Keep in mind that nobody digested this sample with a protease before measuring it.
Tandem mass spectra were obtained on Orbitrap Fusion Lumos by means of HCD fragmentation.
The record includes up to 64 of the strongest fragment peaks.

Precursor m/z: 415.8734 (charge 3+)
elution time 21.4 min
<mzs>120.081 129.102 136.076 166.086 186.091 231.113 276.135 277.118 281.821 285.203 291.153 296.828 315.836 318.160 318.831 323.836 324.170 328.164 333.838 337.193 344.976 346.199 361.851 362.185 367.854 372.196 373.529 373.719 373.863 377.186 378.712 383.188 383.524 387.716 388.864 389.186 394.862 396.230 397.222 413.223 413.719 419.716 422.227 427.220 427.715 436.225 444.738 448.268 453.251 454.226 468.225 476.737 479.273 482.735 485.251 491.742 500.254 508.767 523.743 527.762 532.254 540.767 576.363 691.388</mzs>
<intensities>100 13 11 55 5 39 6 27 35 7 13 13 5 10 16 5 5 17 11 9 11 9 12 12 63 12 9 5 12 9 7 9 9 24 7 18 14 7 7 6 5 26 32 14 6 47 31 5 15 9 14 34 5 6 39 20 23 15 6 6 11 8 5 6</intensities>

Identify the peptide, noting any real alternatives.
RKYKDM[Oxidation]NQF
Estimated confidence: very high

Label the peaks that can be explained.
{"immonium F": 120.081, "immonium Y": 136.076, "y1": 166.086, "y2-H2O": 276.135, "y2-NH3": 277.118, "b2": 285.203, "b5-H2O²⁺": 337.193, "b5²⁺": 346.199, "b6²⁺": 419.716, "b3": 448.268, "b7-NH3²⁺": 468.225, "b7²⁺": 476.737, "b8-NH3²⁺": 532.254, "b8²⁺": 540.767, "b4": 576.363, "b5": 691.388}